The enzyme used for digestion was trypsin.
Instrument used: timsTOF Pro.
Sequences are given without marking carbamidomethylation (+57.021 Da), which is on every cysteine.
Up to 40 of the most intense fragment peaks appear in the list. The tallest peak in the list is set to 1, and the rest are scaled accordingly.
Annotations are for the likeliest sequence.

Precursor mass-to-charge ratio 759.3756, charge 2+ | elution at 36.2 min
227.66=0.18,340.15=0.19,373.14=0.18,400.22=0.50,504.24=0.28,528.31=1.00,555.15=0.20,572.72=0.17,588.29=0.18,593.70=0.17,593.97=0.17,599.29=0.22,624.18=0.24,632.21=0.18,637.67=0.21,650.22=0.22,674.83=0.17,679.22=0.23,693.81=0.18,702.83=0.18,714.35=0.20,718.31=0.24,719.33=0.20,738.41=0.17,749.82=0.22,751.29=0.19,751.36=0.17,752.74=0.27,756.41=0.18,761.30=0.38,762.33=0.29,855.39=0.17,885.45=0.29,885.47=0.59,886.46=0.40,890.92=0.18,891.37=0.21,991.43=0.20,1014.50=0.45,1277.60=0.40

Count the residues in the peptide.
Length: 13 residues.

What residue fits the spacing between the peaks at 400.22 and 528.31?
For a gap of 128.09, the match is lysine (K), with residue mass 128.09.

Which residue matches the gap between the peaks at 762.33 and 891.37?
With a residue mass of 129.04, glutamate (E) matches the gap of 129.04.

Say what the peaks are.
- y5, 528.31
- y8, 885.47
- y4, 400.22
- y9, 1014.50
- b6, 762.33
- b4, 504.24
- b10-H2O++, 599.29
- b7, 891.37
- b3-NH3, 340.15
- y7, 756.41
- y12++, 702.83
- y7-H2O, 738.41

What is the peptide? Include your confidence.
LQDFEEEVKPIGN
Confidence: 0.99
Not ruled out: none found

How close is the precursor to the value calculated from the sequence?
The m/z calculates to 759.3777, so the error is -2.8 ppm.

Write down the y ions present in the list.
y4, y5, y7, y8, y9 and y12.

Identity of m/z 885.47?
The annotation at m/z 885.47 is y8, which stands for the last 8 residues (EEVKPIGN), charge 1+.

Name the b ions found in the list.
b4, b6 and b7.